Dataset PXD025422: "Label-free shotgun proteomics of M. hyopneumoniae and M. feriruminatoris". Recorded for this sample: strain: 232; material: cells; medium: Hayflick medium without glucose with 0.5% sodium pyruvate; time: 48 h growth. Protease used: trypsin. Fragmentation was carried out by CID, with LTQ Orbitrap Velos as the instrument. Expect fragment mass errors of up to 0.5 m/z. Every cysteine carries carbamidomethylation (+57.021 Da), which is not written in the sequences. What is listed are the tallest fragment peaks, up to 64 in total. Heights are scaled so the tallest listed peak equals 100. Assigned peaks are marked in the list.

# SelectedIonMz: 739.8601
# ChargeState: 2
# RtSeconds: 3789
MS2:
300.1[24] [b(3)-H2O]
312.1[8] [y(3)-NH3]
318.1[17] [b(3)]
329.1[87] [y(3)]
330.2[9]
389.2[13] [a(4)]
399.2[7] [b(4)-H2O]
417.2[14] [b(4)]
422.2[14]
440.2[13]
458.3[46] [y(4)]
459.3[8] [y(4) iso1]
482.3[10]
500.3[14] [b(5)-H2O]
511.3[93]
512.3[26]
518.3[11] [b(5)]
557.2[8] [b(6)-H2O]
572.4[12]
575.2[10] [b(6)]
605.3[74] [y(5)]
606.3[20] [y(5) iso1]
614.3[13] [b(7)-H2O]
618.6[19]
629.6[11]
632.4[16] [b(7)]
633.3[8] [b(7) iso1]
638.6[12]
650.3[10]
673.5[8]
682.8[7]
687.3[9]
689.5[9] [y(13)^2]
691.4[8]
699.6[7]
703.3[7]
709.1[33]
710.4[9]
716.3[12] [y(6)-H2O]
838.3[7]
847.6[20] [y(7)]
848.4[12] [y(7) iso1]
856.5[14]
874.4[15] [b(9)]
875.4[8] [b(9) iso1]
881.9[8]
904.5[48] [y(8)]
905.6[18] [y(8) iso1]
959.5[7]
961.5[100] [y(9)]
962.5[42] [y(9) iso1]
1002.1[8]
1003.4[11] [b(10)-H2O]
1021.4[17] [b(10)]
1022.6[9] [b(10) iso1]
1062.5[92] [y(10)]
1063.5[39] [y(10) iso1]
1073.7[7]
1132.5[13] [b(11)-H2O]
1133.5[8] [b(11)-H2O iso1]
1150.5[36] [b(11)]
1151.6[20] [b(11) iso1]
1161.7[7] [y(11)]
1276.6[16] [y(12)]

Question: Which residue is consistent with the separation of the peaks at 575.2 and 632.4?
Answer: The residue matching the gap of 57.2 is glycine (G), residue mass 57.0.

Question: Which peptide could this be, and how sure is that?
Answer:
1. TTDVTGGIEFEPGR 0.99